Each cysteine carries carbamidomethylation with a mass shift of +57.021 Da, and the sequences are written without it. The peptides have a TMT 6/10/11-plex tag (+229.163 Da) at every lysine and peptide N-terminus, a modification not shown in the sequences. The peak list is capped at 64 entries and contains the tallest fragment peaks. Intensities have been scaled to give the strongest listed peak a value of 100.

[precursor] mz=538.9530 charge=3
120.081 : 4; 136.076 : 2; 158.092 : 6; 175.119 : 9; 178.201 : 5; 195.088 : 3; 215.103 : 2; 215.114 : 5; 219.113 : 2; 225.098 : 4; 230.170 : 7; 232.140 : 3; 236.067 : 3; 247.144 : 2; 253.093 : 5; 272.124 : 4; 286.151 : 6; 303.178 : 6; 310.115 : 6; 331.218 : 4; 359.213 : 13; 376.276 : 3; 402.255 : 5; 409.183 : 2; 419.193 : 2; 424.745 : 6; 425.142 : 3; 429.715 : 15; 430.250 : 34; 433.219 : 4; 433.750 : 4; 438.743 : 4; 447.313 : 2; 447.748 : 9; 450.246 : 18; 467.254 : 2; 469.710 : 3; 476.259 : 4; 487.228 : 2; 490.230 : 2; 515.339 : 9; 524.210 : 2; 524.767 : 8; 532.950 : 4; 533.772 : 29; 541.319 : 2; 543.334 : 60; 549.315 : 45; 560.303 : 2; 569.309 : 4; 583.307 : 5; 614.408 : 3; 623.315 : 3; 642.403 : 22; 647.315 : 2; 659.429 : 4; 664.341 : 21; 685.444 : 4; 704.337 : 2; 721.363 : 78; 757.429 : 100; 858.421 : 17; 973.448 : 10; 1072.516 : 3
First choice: EALVDHGDVFAGR 99%
Modified residues: only the fixed ones
Elemental formula: C68[13C]4H112N19[15N]O22
Monoisotopic mass: 1613.8365 Da
Precursor error: +0.4 ppm
Organism: Mus musculus
Residues the ladder does not order: none
Fragment ions: F immonium 120.081; y1-NH3 158.092; y1 175.119; int HG 195.088; int VD 215.103; y2-NH3 215.114; int FA 219.113; int DH-CO 225.098; intact tag 230.170; y2 232.140; int VF 247.144; int DH 253.093; int GDV 272.124; y3-NH3 286.151; y3 303.178; int DHG 310.115; a1 331.218; b1 359.213; a2 402.255; int VDHG 409.183; int GDVF 419.193; int DHGD 425.142; y8^2 429.715; b2 430.250; y4-NH3 433.219; b6-H2O^2 438.743; b6^2 447.748; y4 450.246; b7-H2O^2 467.254; b7^2 476.259; y9^2 487.228; a3 515.339; b8-H2O^2 524.767; precursor-H2O^3 532.950; b8^2 533.772; b3 543.334; y5 549.315; b9^2 583.307; a4 614.408; b4 642.403; y6-NH3 647.315; y6 664.341; y7-NH3 704.337; y7 721.363; b5 757.429; y8 858.421; y9 973.448; y10 1072.516

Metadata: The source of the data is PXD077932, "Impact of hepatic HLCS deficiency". The biological material was derived from Mus musculus. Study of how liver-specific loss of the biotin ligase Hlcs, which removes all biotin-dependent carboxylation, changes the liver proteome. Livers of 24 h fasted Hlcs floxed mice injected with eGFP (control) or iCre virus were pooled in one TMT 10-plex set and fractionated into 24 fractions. Conditions of this sample: run type: fraction series; material: liver; genotype: Hlcs floxed; time: 24 h fasted; tmt mix: eGFP-injected control and iCre-injected Hlcs liver knockout; fraction: 19. The sample was digested using trypsin. Instrument = Orbitrap Fusion Lumos; fragmentation = HCD.